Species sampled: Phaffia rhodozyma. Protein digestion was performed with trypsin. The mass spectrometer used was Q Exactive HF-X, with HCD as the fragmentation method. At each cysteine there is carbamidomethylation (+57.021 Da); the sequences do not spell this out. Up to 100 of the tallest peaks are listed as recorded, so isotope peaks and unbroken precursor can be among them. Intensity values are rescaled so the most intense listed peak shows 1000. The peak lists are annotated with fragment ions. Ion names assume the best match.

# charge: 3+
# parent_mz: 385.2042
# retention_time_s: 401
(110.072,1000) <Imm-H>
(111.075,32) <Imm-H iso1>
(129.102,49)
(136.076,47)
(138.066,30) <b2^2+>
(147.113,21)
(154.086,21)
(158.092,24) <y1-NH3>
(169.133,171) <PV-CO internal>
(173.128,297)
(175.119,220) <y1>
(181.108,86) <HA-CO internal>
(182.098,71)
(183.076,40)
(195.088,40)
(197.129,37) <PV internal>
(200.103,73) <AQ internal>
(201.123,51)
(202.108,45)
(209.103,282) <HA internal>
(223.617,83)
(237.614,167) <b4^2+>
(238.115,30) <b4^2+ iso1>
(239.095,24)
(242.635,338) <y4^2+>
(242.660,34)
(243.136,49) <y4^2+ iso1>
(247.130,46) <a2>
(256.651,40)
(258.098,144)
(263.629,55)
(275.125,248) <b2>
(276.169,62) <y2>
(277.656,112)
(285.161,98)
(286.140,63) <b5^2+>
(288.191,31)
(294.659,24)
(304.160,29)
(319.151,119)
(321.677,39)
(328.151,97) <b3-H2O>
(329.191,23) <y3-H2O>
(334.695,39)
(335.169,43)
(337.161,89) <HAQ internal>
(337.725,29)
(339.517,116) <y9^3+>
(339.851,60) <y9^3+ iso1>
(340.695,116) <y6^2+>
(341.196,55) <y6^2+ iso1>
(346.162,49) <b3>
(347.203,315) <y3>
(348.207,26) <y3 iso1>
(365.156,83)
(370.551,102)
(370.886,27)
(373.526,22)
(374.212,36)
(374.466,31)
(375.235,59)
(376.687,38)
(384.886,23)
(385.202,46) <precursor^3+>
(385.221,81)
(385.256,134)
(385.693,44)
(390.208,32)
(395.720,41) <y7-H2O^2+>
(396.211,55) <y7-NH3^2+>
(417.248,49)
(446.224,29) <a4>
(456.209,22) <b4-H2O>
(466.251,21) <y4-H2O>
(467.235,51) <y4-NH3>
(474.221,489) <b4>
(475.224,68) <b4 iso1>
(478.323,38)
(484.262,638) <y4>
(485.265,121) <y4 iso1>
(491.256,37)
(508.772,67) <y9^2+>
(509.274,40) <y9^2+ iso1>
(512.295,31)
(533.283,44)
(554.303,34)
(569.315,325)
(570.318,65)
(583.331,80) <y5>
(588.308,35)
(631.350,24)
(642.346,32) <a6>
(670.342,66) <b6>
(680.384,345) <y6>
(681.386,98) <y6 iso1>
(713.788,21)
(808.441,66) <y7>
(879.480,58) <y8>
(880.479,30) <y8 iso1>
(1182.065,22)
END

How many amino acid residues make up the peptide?
A total of 10 residues.

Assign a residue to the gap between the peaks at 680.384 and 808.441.
A difference of 128.057 is observed; it matches glutamine (Q), residue mass 128.059.

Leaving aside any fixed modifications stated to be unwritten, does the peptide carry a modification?
None to report.

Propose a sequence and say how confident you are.
1. HHAQPVHATR, probability 99%